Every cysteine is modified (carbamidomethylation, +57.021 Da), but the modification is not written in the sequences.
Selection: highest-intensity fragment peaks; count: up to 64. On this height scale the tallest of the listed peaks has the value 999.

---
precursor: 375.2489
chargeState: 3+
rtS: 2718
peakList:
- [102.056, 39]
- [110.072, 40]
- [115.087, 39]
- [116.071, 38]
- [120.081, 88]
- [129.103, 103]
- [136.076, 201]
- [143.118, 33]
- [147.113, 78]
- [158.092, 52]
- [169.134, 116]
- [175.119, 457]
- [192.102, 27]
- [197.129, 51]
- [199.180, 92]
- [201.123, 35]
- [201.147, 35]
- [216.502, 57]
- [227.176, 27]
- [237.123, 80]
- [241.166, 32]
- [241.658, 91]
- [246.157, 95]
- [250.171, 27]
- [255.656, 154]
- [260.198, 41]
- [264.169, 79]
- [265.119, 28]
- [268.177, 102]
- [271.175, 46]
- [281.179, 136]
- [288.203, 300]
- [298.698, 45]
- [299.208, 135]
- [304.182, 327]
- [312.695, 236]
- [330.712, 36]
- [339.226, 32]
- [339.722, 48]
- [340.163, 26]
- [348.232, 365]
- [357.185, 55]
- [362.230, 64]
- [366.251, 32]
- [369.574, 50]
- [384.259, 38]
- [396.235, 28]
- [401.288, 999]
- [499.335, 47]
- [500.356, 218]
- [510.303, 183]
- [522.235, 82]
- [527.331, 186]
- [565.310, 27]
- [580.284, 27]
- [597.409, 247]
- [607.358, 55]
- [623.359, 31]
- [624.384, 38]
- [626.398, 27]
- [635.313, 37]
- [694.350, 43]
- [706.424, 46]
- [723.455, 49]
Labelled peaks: y1+ +R (175.119); y2+ +I (288.203); y3+ +L (401.288); y3++ (201.147); y4+ +V (500.356); y5+ +P (597.409); y5++ (299.208); b4+ (527.331); b4++ (264.169); b5+ +P (624.384); b5++ (312.695); b6+ +V (723.455); b6++ (362.230); y1-NH3+ (158.092); y2-NH3+ (271.175); y3-NH3+ (384.259); b2-NH3+ (268.177); b4-NH3+ (510.303); b4-NH3++ (255.656); b5-NH3+ (607.358); b5-NH3++ (304.182); b6-NH3+ (706.424); a4+ (499.335); parent-NH3+++ (369.574); internal-PV-CO (169.134); internal-PV (197.129); internal-LI-CO (199.180); internal-LI (227.176); immonium E (102.056)
Best candidate: KRIEPVLIR - 0.99
Mods: none; Formula: C51H94N16O12; Precursor mass error: +1.0 ppm; Bonds covered: 5 of 8; Organism: Mus musculus; Observed mass: 1122.725 Da

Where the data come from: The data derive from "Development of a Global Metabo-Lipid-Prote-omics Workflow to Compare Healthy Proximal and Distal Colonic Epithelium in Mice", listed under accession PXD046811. Sample organism: Mus musculus. Sample conditions: genotype: wild type; health: healthy. The peptides come from proteins digested with trypsin. These are HCD spectra acquired on Q Exactive HF-X.